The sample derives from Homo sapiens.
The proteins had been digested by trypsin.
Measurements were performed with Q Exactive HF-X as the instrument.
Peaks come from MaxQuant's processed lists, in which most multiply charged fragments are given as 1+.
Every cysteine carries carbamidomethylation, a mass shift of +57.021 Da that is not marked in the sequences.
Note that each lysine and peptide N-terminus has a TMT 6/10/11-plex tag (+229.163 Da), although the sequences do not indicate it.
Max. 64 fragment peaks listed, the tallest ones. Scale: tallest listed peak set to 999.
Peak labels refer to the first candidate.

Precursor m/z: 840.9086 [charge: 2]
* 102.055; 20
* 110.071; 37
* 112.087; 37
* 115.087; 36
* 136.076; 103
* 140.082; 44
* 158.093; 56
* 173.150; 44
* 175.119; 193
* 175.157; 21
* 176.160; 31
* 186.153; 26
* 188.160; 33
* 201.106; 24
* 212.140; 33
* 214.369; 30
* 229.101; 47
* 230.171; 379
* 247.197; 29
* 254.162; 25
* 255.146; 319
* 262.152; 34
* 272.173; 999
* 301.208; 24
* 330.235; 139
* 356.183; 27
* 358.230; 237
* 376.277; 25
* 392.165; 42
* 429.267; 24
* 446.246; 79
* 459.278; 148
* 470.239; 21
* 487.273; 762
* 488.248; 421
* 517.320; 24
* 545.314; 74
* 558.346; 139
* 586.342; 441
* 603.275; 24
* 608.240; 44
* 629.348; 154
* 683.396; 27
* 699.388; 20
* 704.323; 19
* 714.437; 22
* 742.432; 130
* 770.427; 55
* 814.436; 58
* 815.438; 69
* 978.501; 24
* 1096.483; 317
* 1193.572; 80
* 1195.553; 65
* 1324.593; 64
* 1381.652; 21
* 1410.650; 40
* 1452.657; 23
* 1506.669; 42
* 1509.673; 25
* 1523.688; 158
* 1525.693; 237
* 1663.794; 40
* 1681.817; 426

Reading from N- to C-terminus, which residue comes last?
R, that is, arginine.

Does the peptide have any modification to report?
Nope.

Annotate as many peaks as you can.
[(102.055, "immonium E"), (112.087, "immonium R-NH3"), (136.076, "immonium Y"), (158.093, "y1-NH3"), (175.119, "y1"), (201.106, "int PM-CO"), (229.101, "int PM"), (230.171, "tag ion"), (254.162, "y2-H2O"), (255.146, "y2-NH3"), (272.173, "y2"), (330.235, "a1"), (358.230, "b1"), (392.165, "int PMY"), (459.278, "a2"), (470.239, "y4-H2O"), (487.273, "b2"), (488.248, "y4"), (558.346, "a3"), (586.342, "b3"), (603.275, "y5"), (608.240, "int PMYTD"), (683.396, "b4"), (704.323, "y6"), (814.436, "b5"), (1193.572, "b8")]

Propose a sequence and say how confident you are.
QEVPMYTDSEPR
Posterior probability: 0.99

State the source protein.
Constitutive coactivator of peroxisome proliferator-activated receptor gamma (FAM120B, Q96EK7), residues 423 to 434.

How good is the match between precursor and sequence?
From the calculated m/z, 840.9087, an error of -0.1 ppm follows.